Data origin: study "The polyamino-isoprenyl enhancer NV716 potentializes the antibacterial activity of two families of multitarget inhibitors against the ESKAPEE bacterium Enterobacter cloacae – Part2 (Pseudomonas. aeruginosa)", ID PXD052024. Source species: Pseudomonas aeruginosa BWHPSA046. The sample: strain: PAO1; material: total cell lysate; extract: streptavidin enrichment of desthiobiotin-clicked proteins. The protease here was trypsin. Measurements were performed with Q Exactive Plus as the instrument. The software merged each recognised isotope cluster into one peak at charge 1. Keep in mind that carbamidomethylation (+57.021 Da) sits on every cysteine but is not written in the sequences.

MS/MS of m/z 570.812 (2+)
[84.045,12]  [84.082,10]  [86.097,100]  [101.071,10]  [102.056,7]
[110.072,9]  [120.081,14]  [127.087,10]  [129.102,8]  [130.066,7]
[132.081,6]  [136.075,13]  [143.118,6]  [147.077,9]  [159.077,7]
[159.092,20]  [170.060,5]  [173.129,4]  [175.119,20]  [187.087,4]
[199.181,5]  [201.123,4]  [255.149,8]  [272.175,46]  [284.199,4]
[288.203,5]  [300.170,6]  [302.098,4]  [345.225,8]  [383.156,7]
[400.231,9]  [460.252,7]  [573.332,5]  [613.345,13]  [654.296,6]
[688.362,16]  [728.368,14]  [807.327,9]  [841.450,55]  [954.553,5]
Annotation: 86.097 -> immonium L/I, 841.450 -> y8, 272.175 -> a2, 159.092 -> immonium W, 175.119 -> y1, 728.368 -> y7, 613.345 -> y6, 400.231 -> y4, 300.170 -> b2
Peptide: WILDNVPGAR [very high]
Modifications: none | Theoretical neutral mass: 1139.6087 Da | From protein: Glycerol kinase 1 (glpK1, Q9HY41)